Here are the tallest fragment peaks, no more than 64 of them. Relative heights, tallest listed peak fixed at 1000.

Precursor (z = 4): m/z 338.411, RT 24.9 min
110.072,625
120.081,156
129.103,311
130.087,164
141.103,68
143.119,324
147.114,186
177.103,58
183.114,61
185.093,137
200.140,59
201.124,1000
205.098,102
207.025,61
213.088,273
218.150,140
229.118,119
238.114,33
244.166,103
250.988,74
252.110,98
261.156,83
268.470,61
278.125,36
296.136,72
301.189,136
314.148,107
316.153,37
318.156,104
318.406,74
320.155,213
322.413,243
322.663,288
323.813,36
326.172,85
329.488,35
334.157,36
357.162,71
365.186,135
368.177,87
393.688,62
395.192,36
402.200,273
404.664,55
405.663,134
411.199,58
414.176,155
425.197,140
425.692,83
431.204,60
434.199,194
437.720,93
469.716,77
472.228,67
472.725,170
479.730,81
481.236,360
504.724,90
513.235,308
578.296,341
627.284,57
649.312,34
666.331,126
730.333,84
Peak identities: y1 +K (147.114); y2 +A (218.150); y3 +M(ox) (365.186); y6 +NNH (730.333); y7 2+ +H (434.199); y8 2+ +A (469.716); y9 2+ +S (513.235); y11 2+ +DL (627.284); y11 4+ (314.148); b2 +PD (213.088); b3 +L (326.172); b7 2+ (368.177); b8 2+ +N (425.197); b9 3+ +H (329.488); y1-H2O (129.103); y1-NH3 (130.087); y2-H2O (200.140); y2-NH3 (201.124); y3-CH4SO (301.189); y6-CH4SO (666.331); y7-CH4SO 2+ (402.200); y8-CH4SO 2+ (437.720); y9-CH4SO 2+ (481.236); y9-NH3 2+ (504.724); b4-H2O (395.192); a2 (185.093); parent-CH4SO 4+ (322.413); parent-NH3 4+ (334.157); int. DL (229.118); int. HN (252.110); int. SAH-H2O (278.125); int. SAH (296.136); int. DLS (316.153); immonium H (110.072); parent-CH4SO 4+ M+1 (322.663)
Candidate peptides:
  PDLSAHNNHM(ox)AK (confidence 0.99)
Mods: oxidation on M10; Backbone bonds with an ion: 11 of 11; Order not fixed by the main ion series: none

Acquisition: The sample was sourced from Homo sapiens. Method used for fragmentation: HCD.